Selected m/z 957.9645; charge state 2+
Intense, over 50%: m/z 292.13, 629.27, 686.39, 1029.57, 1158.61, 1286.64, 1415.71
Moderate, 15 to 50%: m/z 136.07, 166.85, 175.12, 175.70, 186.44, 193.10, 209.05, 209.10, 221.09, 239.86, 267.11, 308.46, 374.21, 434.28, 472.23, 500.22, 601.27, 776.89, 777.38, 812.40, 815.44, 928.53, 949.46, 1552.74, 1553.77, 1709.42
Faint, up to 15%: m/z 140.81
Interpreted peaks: 175.12 y1, 374.21 y3, 686.39 y6, 815.44 y7, 928.53 y8, 1029.57 y9, 1158.61 y10, 1415.71 y12, 776.89 y13(2+), 812.40 y14(2+), 221.09 b2, 292.13 b3, 500.22 b5, 629.27 b6, 193.10 a2, 472.23 a5, 601.27 a6, 949.46 p-NH3(2+), 209.10 int. AH, 267.11 int. HE, 136.07 Imm-Y
Match: GYAAHEQETLENVVQAR
Conf.: 99%
Other candidates: n/a
Mods: none; Intensity explained: 70%; Cleavages seen: 12 of 16; Taxon: Nitrospira moscoviensis; Measured neutral mass: 1913.914 Da; Order taken from the database: G1-Y2, N12-V14, Q15-A16

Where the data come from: The specimen is from Nitrospira moscoviensis. Recorded for this sample: run type: fraction series; strain: M-1; genome: NZ_CP011801.1; material: cells; medium: NOB mineral salts medium with nitrite; setting: membrane bioreactor, steady state; extract: soluble protein fraction, high pH reversed-phase fractionated; fraction: high pH fraction 3. Digestion enzyme: trypsin. Spectrometer: Q Exactive.